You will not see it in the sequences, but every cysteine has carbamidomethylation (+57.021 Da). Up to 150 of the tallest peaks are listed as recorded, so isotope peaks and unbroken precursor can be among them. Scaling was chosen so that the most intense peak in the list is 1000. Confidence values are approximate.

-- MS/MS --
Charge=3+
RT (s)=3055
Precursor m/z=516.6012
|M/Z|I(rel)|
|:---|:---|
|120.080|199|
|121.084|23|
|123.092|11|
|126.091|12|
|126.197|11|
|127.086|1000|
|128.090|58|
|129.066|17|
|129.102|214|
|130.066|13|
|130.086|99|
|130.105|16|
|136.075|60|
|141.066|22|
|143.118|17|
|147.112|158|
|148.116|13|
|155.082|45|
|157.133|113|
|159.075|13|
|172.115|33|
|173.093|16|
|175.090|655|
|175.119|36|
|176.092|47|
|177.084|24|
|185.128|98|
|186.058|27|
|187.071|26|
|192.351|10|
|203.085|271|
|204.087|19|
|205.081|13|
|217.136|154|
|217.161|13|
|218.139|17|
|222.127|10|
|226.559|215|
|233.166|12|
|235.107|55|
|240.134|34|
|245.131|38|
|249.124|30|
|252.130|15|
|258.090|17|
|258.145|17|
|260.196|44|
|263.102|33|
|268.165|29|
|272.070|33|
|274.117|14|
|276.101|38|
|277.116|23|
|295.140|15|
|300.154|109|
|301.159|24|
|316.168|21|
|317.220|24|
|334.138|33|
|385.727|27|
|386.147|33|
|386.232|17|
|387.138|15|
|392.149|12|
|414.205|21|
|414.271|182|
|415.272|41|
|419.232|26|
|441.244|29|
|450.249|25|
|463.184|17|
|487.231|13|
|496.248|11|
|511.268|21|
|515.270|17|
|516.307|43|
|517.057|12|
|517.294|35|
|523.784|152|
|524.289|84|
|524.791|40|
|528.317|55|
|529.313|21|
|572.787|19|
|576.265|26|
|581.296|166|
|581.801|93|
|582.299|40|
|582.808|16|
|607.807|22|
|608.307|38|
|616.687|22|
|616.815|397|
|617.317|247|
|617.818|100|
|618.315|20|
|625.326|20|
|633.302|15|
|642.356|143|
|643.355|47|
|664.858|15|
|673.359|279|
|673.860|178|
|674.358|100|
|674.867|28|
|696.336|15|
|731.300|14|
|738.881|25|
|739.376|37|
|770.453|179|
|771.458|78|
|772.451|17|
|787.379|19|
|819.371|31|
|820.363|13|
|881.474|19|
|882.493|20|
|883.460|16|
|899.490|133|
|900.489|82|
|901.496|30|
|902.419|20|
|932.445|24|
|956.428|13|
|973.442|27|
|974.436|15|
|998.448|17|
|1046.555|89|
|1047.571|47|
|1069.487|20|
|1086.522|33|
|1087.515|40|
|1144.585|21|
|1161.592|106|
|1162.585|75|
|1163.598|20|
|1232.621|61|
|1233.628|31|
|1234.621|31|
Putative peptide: AMIADFEKNNPGIK, secure
Mods: none; Error: +0.3 ppm; Intensity explained: 81%; Bonds covered: 13 of 13; Protein match: Sugar ABC transporter substrate-binding protein (CBS1_02555, A0ABX5QQX7); Residues: 40-53; Taxon: Fervidobacterium changbaicum; Order not shown by the fragments: none
Peak labels: 120.080 -> imm(F); 121.084 -> imm(F) 13C; 127.086 -> internal PG-CO; 128.090 -> internal PG-CO 13C; 129.102 -> y1-H2O; 130.086 -> y1-NH3; 130.105 -> y1-H2O 13C; 147.112 -> y1; 148.116 -> y1 13C; 155.082 -> internal PG; 157.133 -> internal IA-CO; 159.075 -> internal AD-CO; 175.090 -> a2; 176.092 -> a2 13C; 185.128 -> internal IA; 187.071 -> internal AD; 203.085 -> b2; 204.087 -> b2 13C; 217.136 -> internal MI-CO; 218.139 -> internal MI-CO 13C; 235.107 -> internal DF-CO; 240.134 -> internal EK-H2O; 245.131 -> internal MI; 249.124 -> internal FE-CO; 258.145 -> internal EK; 260.196 -> y2; 263.102 -> internal DF; 268.165 -> internal PGI; 277.116 -> internal FE; 300.154 -> internal IAD; 301.159 -> internal IAD 13C; 316.168 -> b3; 317.220 -> y3; 334.138 -> internal ADF; 385.727 -> y7++; 386.232 -> y7++ 13C; 414.271 -> y4; 415.272 -> y4 13C; 441.244 -> y8-H2O++; 450.249 -> y8++; 463.184 -> internal ADFE; 523.784 -> y9++; 524.289 -> y9++ 13C; 524.791 -> y9++ 13C2; 528.317 -> y5; 572.787 -> y10-NH3++; 581.296 -> y10++; 581.801 -> y10++ 13C; 582.299 -> y10++ 13C2; 607.807 -> y11-H2O++; 608.307 -> y11-NH3++; 616.815 -> y11++; 617.317 -> y11++ 13C; 617.818 -> y11++ 13C2; 618.315 -> y11++ 13C3; 625.326 -> y6-NH3; 642.356 -> y6; 643.355 -> y6 13C; 673.359 -> y12++; 673.860 -> y12++ 13C; 674.358 -> y12++ 13C2; 738.881 -> y13++; 770.453 -> y7; 771.458 -> y7 13C; 881.474 -> y8-H2O; 899.490 -> y8; 900.489 -> y8 13C; 901.496 -> y8 13C2; 1046.555 -> y9; 1161.592 -> y10; 1232.621 -> y11; 1233.628 -> y11 13C

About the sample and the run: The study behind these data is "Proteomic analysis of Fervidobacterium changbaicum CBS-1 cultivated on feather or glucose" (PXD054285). Taxon: Fervidobacterium changbaicum. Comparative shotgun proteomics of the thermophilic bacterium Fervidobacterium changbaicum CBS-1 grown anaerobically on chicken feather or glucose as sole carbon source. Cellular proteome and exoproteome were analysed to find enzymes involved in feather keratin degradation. The sample: strain: CBS-1; genome: CP026721. Peptides were generated by digestion with trypsin. Instrument for these spectra: Orbitrap Exploris 480.